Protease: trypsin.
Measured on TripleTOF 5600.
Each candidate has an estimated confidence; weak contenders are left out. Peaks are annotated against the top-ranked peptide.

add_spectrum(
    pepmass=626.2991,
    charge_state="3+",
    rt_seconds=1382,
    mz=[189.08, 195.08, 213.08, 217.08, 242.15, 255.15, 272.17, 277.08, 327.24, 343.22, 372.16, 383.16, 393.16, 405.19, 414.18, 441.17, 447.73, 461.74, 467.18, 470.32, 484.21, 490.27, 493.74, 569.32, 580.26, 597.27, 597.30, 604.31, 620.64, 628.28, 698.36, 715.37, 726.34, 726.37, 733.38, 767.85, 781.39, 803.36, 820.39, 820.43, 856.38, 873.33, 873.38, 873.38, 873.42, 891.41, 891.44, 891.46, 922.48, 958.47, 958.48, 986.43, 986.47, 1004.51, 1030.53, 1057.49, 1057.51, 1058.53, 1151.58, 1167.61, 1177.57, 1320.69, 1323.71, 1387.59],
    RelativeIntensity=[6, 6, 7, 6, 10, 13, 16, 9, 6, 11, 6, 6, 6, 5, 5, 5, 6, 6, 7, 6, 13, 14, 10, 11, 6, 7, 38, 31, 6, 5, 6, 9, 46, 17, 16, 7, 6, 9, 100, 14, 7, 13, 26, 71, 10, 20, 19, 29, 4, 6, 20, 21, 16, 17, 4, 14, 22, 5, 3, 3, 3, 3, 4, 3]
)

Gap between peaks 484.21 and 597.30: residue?
With a residue mass of 113.08, leucine or isoleucine (L/I) matches the gap of 113.09.

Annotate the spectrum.
272.17,y_2
343.22,y_3
490.27,y_4
604.31,y_5
733.38,y_6
820.39,y_7
891.44,y_8
1004.51,y_9
383.16,b_3
484.21,b_4
597.30,b_5
726.34,b_6
873.38,b_7
986.47,b_8
493.74,b_8²⁺
1057.49,b_9
767.85,b_13²⁺
803.36,b_14²⁺
255.15,y_2-NH3
715.37,y_6-H2O
873.42,y_8-H2O
467.18,b_4-NH3
580.26,b_5-NH3
628.28,b_11-H2O²⁺
958.47,a_8
189.08,int. DT-CO
217.08,int. DT
277.08,int. EM[Oxidation]

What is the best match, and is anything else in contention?
[Gln->pyro-Glu]-QRDTLEM[Oxidation]IASENFAPR - 99%

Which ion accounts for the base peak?
Assignment for m/z 820.39: y_7, i.e. the last 7 residues (SENFAPR), charge 1+.